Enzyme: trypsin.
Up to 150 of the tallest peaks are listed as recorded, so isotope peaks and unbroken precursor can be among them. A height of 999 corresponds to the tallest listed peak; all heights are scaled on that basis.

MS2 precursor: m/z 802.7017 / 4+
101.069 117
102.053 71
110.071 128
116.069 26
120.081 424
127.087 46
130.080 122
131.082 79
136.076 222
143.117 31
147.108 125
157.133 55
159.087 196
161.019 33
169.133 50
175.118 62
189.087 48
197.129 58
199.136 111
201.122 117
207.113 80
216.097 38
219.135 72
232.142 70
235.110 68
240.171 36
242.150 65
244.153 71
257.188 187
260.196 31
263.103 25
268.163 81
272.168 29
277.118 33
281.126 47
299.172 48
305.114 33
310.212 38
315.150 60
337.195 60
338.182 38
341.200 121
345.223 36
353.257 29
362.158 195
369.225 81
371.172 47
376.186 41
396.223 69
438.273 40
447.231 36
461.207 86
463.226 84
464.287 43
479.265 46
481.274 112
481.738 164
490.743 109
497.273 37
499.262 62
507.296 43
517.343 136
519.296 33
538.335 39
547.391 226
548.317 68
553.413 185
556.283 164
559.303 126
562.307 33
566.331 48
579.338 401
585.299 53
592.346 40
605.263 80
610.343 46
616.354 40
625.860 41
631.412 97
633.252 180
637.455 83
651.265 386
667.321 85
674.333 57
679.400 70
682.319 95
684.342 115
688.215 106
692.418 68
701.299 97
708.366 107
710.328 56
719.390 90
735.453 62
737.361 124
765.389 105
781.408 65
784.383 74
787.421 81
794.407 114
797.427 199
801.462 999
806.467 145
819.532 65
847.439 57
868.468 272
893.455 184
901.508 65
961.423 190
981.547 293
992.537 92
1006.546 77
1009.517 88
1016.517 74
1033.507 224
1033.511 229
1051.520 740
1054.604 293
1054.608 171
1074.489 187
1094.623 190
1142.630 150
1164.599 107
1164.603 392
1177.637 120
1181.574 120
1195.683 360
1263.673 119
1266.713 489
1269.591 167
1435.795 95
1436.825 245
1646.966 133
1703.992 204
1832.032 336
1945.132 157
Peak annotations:
110.07 → imm H
201.12 → b2+
216.10 → internal GAS
242.15 → internal LGA
268.16 → internal GPI
299.17 → internal LQG
338.18 → b3+
447.23 → b8++
481.74 → b9-H2O++
490.74 → b9++
499.26 → y5+
556.28 → y6+
562.31 → b5-NH3+
592.35 → y19+++
667.32 → y7-NH3+
684.34 → y7+
708.37 → b6+
765.39 → b7+
781.41 → b16++
797.43 → y8+
868.47 → y9+
893.46 → b8+
981.55 → y10+
1033.51 → b10-H2O+
1051.52 → b10+
1094.62 → y11+
1164.60 → b11+
1195.68 → y12+
1263.67 → b12+
1266.71 → y13+
1435.80 → y30++
1436.83 → y15+
1646.97 → y17+
1703.99 → y18+
1832.03 → y20+
1945.13 → y21+
Candidate: ISHLQEGQSALVLGAGPIGLATILALQGHGASK
How sure: 0.99
Also possible: none close
Modified residues: none
Monoisotopic mass: 3206.7775 Da
Precursor error: +0.0 ppm
Intensity explained: 35%
Observed mass: 3206.778 Da
Order not shown by the fragments: I1-S2, L4-E6, P17-I18, G19-L20, H29-K33